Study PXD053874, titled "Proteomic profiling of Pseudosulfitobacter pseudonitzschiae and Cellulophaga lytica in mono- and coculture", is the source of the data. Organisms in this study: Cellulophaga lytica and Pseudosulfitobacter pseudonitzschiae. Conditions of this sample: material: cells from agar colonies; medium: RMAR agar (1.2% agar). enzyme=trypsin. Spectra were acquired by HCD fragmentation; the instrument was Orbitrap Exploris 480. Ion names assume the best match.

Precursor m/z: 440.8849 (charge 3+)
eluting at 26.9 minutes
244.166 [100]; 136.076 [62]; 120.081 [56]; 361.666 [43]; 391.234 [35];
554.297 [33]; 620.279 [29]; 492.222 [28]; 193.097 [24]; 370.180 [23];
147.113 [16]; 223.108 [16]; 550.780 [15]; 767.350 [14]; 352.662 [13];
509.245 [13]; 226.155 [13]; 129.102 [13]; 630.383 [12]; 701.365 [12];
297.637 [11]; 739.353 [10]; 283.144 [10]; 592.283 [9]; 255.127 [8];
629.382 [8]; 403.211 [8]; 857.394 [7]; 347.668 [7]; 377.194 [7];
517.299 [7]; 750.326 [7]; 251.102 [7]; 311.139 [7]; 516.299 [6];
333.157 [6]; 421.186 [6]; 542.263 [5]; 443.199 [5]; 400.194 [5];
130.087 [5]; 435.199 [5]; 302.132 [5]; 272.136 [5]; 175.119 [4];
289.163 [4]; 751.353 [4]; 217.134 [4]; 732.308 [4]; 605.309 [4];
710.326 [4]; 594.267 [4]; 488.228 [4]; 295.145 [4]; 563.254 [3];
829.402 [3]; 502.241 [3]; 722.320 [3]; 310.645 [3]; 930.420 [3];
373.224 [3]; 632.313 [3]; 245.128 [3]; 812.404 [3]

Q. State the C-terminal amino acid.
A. K (lysine).

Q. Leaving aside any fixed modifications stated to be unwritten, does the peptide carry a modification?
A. No modifications to list.

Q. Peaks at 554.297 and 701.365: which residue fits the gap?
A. The observed gap, 147.068, agrees with the residue mass of phenylalanine (F), 147.068.

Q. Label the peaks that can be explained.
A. y1 = 147.113 | y2 = 244.166 | y3 = 391.234 | y4 = 554.297 | y5 = 701.365 | y8++ = 550.780 | y9++ = 632.313 | b3 = 377.194 | b4 = 492.222 | b5 = 620.279 | b5++ = 310.645 | b6 = 767.350 | y1-H2O = 129.102 | y1-NH3 = 130.087 | y2-H2O = 226.155 | y3-H2O = 373.224 | y6-NH3 = 812.404 | y8-NH3++ = 542.263 | b5-NH3++ = 302.132 | b6-NH3 = 750.326 | a2 = 193.097 | a5 = 592.283 | a6 = 739.353 | int(FP-CO) = 217.134 | int(FP) = 245.128 | int(RD) = 272.136 | int(FY-CO) = 283.144 | int(FY) = 311.139 | int(RDQ) = 400.194 | int(YRD) = 435.199 | int(YRDQ) = 563.254 | imm(F) = 120.081 | imm(Y) = 136.076

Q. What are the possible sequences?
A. GYRDQFYFPK, 99%

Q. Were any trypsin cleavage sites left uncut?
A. 1, on the C-terminal side of R3.